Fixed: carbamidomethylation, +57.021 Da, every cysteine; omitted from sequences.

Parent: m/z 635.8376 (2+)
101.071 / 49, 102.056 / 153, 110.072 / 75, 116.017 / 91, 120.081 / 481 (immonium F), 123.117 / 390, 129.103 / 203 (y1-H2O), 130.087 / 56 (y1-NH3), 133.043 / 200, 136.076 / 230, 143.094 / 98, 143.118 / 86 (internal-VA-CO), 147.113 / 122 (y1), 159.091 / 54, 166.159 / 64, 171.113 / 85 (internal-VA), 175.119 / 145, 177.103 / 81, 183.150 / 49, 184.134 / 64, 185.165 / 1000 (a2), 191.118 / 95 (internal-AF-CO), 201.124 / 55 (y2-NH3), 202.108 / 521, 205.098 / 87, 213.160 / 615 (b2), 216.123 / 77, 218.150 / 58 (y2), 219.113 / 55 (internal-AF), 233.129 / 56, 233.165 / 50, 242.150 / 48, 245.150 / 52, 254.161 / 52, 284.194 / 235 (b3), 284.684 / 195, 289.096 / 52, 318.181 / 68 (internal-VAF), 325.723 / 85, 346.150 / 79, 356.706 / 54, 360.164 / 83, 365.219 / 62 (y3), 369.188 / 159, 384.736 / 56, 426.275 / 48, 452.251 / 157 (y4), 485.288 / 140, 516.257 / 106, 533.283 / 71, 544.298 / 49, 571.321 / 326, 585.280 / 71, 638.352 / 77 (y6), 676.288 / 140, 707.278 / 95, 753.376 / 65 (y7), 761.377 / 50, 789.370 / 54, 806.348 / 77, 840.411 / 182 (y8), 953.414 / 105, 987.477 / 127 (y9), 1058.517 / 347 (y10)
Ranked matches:
- IVAFSDSVSFAK, secure, 99%
Modified residues: none | Molecular formula: C59H91N13O18 | Theoretical neutral mass: 1269.6605 Da | Mass error: +0.1 ppm | Explained intensity: 47% | Bond coverage: 9 of 11 | Order not fixed by the main ion series: I1-V2, S7-V8

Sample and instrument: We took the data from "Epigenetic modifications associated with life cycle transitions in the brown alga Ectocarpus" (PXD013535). The sample was obtained from Ectocarpus siliculosus. The sample: strain: Ec32; material: histones from isolated nuclei; extract: acid-extracted histones, SDS-PAGE gel band, protease digest. The digesting enzyme was trypsin. Precursors were fragmented using HCD; instrument: Q Exactive HF-X.